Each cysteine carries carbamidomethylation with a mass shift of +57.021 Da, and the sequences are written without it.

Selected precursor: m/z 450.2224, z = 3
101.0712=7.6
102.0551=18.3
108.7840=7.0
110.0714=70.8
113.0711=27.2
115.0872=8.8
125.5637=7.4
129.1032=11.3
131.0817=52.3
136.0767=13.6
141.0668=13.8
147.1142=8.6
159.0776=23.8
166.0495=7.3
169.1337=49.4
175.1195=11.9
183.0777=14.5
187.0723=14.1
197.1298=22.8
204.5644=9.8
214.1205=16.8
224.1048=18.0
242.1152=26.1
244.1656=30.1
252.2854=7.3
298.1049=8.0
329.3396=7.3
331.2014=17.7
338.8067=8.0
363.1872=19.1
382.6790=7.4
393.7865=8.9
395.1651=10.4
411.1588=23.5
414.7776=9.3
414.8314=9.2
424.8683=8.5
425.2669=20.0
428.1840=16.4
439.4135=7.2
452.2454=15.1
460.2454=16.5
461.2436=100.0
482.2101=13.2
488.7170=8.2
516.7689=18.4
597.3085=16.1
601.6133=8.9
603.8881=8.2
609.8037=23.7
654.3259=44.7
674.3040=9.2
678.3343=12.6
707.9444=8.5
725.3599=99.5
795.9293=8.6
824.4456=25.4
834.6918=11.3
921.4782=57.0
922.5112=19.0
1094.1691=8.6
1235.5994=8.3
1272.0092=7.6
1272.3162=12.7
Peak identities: [(147.11, "y1 +K"), (244.17, "y2 +P"), (331.20, "y3 +S"), (460.25, "y4 +E"), (597.31, "y5 +H"), (654.33, "y6 +G"), (725.36, "y7 +A"), (363.19, "y7 2+"), (824.45, "y8 +V"), (921.48, "y9 +P"), (461.24, "y9 2+"), (1235.60, "y12 +QGE"), (242.12, "b2 +(ac)-AQ"), (428.18, "b4 +GE"), (129.10, "y1-H2O"), (452.25, "y9-H2O 2+"), (516.77, "y10-H2O 2+"), (609.80, "y12-NH3 2+"), (224.10, "b2-H2O"), (411.16, "b4-NH3"), (214.12, "a2"), (159.08, "internal GE-CO"), (169.13, "internal PV-CO"), (187.07, "internal GE"), (197.13, "internal PV"), (101.07, "imm(Q)"), (102.06, "imm(E)"), (110.07, "imm(H)")]
Proposed peptide: (ac)-AQGEPVAGHESPK (near certain, 99%)
PTMs: acetylation on the N-terminus
Molecular formula: C57H89N17O21
Calculated monoisotopic mass: 1347.6419 Da
Precursor error: +2.6 ppm
Intensity explained: 66%
Cleavages seen: 11 of 12
From protein: Protein transport protein Sec31A (SEC31A, O94979)
Residues: 789-801
Species: Homo sapiens

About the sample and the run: This sample is of Homo sapiens origin. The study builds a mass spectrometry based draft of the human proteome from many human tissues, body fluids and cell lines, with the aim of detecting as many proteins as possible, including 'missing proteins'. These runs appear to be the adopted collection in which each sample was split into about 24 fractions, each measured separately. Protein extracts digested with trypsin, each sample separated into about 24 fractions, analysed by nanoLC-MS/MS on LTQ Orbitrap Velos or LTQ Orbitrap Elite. Enzyme: trypsin. For these spectra the fragmentation method was HCD.